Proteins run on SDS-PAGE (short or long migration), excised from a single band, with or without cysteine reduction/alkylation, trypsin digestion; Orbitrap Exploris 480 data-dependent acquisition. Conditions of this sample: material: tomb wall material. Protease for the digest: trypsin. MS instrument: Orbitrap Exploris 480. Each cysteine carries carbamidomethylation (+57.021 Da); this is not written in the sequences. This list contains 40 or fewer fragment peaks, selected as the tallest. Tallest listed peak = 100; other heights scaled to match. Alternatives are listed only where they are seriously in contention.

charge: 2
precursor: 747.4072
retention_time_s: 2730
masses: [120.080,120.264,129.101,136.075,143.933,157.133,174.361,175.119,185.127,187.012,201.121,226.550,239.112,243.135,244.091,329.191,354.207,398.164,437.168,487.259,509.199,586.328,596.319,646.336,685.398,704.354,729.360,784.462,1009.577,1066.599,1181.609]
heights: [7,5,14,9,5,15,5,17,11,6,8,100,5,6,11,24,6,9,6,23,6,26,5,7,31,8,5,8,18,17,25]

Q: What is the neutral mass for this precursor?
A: 1492.800 Da, found by subtracting 1.00728 from the m/z and multiplying the difference by 2.

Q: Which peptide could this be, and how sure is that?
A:
#1 ALQDGPQVVVGTPGR - near certain

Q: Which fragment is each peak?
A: 175.12 is y1; 329.19 is y3; 487.26 is y5; 586.33 is y6; 685.40 is y7; 784.46 is y8; 1009.58 is y10; 1066.60 is y11; 1181.61 is y12; 185.13 is b2; 646.34 is y13-H2O 2+; 157.13 is a2; 244.09 is int QD; 398.16 is int QDGP

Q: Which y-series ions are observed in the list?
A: y1, y3, y5, y6, y7, y8, y10, y11 and y12.